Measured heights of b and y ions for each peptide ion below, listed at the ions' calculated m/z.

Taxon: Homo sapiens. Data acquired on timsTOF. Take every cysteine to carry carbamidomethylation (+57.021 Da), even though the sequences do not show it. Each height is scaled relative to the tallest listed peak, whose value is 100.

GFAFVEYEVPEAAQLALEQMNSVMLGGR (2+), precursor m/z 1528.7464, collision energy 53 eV
402.246 38 y4
632.355 61 y6
651.314 100 b6
719.387 32 y7
814.377 22 b7
833.430 30 y8
943.420 51 b8
1042.488 31 b9
1092.529 68 y10
1518.777 23 y14
1651.800 43 b15

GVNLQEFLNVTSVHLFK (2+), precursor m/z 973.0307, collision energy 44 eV
271.140 57 b3
294.181 78 y2
384.224 76 b4
407.265 27 y3
512.283 25 b5
544.324 100 y4
641.325 80 b6
643.393 35 y5
730.425 23 y6
788.394 23 b7
831.472 47 y7
901.478 34 b8
930.541 33 y8
1044.584 25 y9
1114.589 16 b10
1157.668 24 y10
1215.637 44 b11
1304.736 18 y11
1433.779 22 y12
1561.837 19 y13

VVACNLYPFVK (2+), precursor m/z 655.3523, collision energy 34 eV
199.144 28 b2
246.181 7 y2
270.181 17 b3
393.250 29 y3
430.212 16 b4
490.302 82 y4
544.255 13 b5
653.366 49 y5
657.339 19 b6
766.450 9 y6
820.402 14 b7
880.493 29 y7
917.455 14 b8
1040.523 25 y8
1064.523 5 b9
1111.560 100 y9
1163.592 10 b10
1210.629 9 y10